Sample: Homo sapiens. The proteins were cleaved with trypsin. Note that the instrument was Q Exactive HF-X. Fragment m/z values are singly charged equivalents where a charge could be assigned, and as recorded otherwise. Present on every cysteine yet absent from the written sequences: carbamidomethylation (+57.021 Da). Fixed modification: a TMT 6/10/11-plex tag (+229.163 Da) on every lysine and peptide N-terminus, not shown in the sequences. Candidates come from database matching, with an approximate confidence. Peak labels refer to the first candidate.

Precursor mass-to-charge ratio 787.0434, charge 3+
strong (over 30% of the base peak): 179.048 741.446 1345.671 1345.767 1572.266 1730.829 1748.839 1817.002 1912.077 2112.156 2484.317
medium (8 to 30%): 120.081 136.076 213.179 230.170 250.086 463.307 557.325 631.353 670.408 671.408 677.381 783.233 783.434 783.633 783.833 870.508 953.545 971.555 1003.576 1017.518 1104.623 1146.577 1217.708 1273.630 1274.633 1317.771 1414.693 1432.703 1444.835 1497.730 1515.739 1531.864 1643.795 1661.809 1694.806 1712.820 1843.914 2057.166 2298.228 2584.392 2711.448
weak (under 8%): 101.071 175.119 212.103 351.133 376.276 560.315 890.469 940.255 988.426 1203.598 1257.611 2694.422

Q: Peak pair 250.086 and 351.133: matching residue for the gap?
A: Difference 101.047, in line with threonine (T) (residue mass 101.048).

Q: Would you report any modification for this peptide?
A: Modifications to report: none.

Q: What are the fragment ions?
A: 179.048 y1 +C, 250.086 y2 +A, 351.133 y3 +T, 677.381 b4, 1146.577 b9, 1203.598 b10 +G, 1274.633 b11 +A, 1345.671 b12 +A, 1432.703 b13 +S, 1661.809 b15 +TQ, 1748.839 b16 +S, 1257.611 b11-NH3, 1414.693 b13-H2O, 1515.739 b14-H2O, 1643.795 b15-H2O, 1730.829 b16-H2O, 1843.914 b17-H2O, 101.071 immonium Q, 120.081 immonium F, 136.076 immonium Y, 230.170 intact tag

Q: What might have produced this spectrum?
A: {"GQYVHTGSSGAASTQSLFTAC": "99%"}

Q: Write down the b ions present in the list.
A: b4, b9, b10, b11, b12, b13, b15 and b16.